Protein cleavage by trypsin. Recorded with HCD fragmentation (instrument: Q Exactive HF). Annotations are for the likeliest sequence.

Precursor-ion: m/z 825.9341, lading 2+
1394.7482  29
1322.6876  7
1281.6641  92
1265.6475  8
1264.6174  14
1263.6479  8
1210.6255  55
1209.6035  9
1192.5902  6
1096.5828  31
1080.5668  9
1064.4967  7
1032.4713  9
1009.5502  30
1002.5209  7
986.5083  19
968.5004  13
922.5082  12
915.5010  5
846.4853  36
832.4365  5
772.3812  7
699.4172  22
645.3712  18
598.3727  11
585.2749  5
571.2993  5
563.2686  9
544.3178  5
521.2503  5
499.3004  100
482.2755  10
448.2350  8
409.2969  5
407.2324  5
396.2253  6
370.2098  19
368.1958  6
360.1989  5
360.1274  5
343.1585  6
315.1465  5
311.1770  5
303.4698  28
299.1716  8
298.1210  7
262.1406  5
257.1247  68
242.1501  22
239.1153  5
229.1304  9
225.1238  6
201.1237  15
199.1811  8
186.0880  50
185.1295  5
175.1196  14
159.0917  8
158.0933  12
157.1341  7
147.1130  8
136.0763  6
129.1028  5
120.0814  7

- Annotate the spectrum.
  y1 175.1196; y4 499.3004; y5 598.3727; y6 699.4172; y7 846.4853; y8 1009.5502; y9 1096.5828; y10 1210.6255; y11 1281.6641; y12 1394.7482; b2 186.0880; b3 257.1247; b4 370.2098; y4-NH3 482.2755; y11-H2O 1263.6479; b3-H2O 239.1153; a2 158.0933; a3 229.1304; int(AI-CO) 157.1341; int(AI) 185.1295; int(TV) 201.1237; int(IAN) 299.1716; immonium F 120.0814; immonium Y 136.0763

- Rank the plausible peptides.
  - NAAIANSYFTVPINR (confidence 0.99)

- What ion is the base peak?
  Peak at m/z 499.3004, assigned y4: the last 4 residues (PINR), charge 1+.